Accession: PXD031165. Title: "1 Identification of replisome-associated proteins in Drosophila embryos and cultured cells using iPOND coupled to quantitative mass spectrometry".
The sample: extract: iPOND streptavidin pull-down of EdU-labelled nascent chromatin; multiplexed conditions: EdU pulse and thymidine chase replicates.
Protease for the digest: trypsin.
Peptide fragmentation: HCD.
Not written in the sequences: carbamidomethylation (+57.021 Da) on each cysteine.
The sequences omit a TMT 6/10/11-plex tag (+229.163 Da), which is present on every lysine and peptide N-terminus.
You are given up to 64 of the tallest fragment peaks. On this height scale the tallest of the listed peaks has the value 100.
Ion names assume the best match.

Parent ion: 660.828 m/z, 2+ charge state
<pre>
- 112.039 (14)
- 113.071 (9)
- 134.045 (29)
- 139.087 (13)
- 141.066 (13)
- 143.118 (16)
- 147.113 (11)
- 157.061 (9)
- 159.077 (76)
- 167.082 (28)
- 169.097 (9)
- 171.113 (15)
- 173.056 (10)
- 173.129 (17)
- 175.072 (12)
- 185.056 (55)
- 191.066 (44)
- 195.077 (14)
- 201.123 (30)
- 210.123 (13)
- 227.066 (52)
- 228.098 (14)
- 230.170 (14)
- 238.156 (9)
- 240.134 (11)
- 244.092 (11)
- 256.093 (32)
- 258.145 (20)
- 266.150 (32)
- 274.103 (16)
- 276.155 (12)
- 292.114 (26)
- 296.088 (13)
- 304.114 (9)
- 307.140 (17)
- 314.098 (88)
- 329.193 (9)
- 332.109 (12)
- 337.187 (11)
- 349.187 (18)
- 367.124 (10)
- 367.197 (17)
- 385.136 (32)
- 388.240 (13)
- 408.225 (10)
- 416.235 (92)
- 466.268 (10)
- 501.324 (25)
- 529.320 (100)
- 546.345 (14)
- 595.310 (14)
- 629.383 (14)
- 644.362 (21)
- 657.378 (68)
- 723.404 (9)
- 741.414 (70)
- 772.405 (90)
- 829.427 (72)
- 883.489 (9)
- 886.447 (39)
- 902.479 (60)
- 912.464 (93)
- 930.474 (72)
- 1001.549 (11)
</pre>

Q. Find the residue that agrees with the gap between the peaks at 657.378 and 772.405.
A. gap=115.027; residue=aspartate (D); residue mass=115.027

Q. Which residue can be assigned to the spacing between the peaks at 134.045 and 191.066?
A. The residue matching the gap of 57.021 is glycine (G), residue mass 57.021.

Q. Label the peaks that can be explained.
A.
mz,ion
134.045,y1
191.066,y2
292.114,y3
416.235,b2
529.320,b3
657.378,b4
772.405,b5
829.427,b6
930.474,b7
173.056,y2-H2O
274.103,y3-H2O
912.464,b7-H2O
388.240,a2
501.324,a3
629.383,a4
902.479,a7
141.066,int. GT-H2O
159.077,int. GT
173.129,int. TV-CO
201.123,int. TV
240.134,int. GTV-H2O
244.092,int. QD
258.145,int. GTV
230.170,cleaved tag

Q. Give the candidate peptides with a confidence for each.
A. GEIQDGTVTGD
Probability correct: 0.99

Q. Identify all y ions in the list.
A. y1, y2 and y3.